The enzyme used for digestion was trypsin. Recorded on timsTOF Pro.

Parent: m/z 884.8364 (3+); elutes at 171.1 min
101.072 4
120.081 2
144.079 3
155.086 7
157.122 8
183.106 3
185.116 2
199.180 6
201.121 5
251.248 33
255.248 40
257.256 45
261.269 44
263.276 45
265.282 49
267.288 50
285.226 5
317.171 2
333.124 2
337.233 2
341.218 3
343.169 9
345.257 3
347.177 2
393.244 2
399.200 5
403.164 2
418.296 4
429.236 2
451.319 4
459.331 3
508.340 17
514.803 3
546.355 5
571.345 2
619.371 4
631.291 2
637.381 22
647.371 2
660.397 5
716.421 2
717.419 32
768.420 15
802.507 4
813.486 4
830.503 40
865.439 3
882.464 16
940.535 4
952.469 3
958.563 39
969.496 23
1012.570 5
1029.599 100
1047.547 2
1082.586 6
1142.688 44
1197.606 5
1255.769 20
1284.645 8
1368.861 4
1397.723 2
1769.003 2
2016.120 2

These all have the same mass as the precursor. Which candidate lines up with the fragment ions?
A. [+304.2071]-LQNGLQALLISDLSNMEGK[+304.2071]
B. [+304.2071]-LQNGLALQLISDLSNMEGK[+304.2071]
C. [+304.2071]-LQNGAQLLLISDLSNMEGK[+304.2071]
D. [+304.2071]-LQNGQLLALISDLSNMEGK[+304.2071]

A ([+304.2071]-LQNGLQALLISDLSNMEGK[+304.2071]). b and y ions that find a matching peak: 21 for A, 19 for B, 19 for C and 19 for D.

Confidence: firm, 99%
Peak assignments: 101.072 [imm Q], 201.121 [internal IS], 333.124 [internal SNM], 418.296 [b1], 429.236 [internal LISD], 451.319 [y1], 508.340 [y2], 546.355 [b2], 619.371 [y3-H2O], 637.381 [y3], 660.397 [b3], 717.419 [b4], 768.420 [y4], 802.507 [a5], 813.486 [b5-NH3], 830.503 [b5], 865.439 [y5-NH3], 882.464 [y5], 952.469 [y6-NH3], 958.563 [b6], 969.496 [y6], 1012.570 [b7-NH3], 1029.599 [b7], 1082.586 [y7], 1142.688 [b8], 1197.606 [y8], 1255.769 [b9], 1284.645 [y9], 1368.861 [b10], 1397.723 [y10], 2016.120 [b16]